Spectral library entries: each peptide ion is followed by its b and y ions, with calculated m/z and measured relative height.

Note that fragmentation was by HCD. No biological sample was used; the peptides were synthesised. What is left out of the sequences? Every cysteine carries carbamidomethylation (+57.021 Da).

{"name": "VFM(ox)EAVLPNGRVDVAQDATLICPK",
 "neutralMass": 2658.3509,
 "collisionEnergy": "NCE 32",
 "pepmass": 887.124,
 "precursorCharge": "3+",
 "mz_array": [147.1128,244.1656,247.1441,394.1795,404.1962,517.2803,523.2221,594.2592,693.3276,731.4120,802.4492,903.4645,917.4761,927.4805,984.0226,1033.5568,1045.5347,1069.0753,1116.5718,1133.5967,1215.6401],
 "intensity_array": [15,63,22,20,63,15,11,27,22,7,19,5,9,100,68,32,6,26,7,18,9],
 "annotation": ["y1+","y2+","b2+","b3+","y3+","y4+","b4+","b5+","b6+","y6+","y7+","b8+","y8+","y17++","y18++","y19++","y9+","y20++","y10+","y21++","y11+"]}

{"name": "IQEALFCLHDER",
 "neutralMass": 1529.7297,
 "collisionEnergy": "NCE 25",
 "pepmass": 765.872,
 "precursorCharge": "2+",
 "mz_array": [175.1190,242.1499,304.1616,371.1925,419.1885,442.2296,555.3137,556.2474,580.7795,645.3008,669.3315,709.3301,829.3621,975.4968,976.4305,1089.5146,1112.5558,1160.5518,1227.5826,1289.5942],
 "intensity_array": [19,57,64,30,22,36,15,24,7,35,18,45,46,5,100,49,6,41,34,95],
 "annotation": ["y1+","b2+","y2+","b3+","y3+","b4+","b5+","y4+","y9++","y10++","y5+","y11++","y6+","b8+","y7+","y8+","b9+","y9+","b10+","y10+"]}

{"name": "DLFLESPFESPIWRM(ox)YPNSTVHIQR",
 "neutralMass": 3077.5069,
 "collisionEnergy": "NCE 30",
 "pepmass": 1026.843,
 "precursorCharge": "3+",
 "mz_array": [175.1190,229.1183,303.1775,376.1867,416.2616,489.2708,553.3205,618.3134,705.3454,852.4254,957.4938,1001.0098,1051.5643,1065.5311,1187.5917,1231.1077,1262.5940,1263.6041,1295.6290,1352.1710],
 "intensity_array": [11,77,4,100,3,21,3,12,4,4,15,23,16,7,49,38,4,20,21,9],
 "annotation": ["y1+","b2+","y2+","b3+","y3+","b4+","y4+","b5+","b6+","y13++","y15++","y16++","y9+","y17++","y19++","y20++","b11+","b21++","y21++","y22++"]}

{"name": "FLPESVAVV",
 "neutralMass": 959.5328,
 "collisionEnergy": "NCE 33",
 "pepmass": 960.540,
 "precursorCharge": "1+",
 "mz_array": [217.1547,261.1598,487.2551,574.2871,673.3555,700.3876,744.3926],
 "intensity_array": [30,100,27,56,32,96,41],
 "annotation": ["y2+","b2+","b4+","b5+","b6+","y7+","b7+"]}

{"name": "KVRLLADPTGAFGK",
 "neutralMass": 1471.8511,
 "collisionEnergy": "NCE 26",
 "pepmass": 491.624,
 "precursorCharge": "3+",
 "mz_array": [147.1128,204.1343,228.1707,240.1343,249.1815,290.6581,305.7236,339.1845,341.2421,351.2027,384.2718,396.6980,398.7556,422.2398,432.2165,447.2820,479.2613,497.3558,497.8058,526.3166,561.8351,580.3090,610.4399,623.3511,635.3693,663.8801,672.8853,677.3617,681.4770,792.3887,796.5040,863.4258,994.6044,1122.6630],
 "intensity_array": [5,8,1,1,1,1,7,81,11,6,1,10,100,3,1,7,25,1,9,3,7,16,3,5,2,4,14,48,7,4,21,2,1,1],
 "annotation": ["y1+","y2+","b2+","y5++","b4++","y6++","b5++","y7++","b6++","y3+","b3+","y8++","b7++","y4+","y9++","b8++","y5+","b4+","b9++","b10++","b11++","y6+","b5+","y12++","b12++","b13++","y13++","y7+","b6+","y8+","b7+","y9+","b9+","b11+"]}

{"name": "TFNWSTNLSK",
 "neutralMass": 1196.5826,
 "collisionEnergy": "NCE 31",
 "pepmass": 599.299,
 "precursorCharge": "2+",
 "mz_array": [147.1128,234.1448,249.1234,347.2289,363.1663,418.2191,461.2718,475.2405,548.7747,549.2456,562.3195,649.3515,835.4308,949.4738,1096.5422],
 "intensity_array": [8,14,36,7,15,1,8,2,1,2,17,66,51,100,4],
 "annotation": ["y1+","y2+","b2+","y3+","b3+","y7++","y4+","y8++","y9++","b4+","y5+","y6+","y7+","y8+","y9+"]}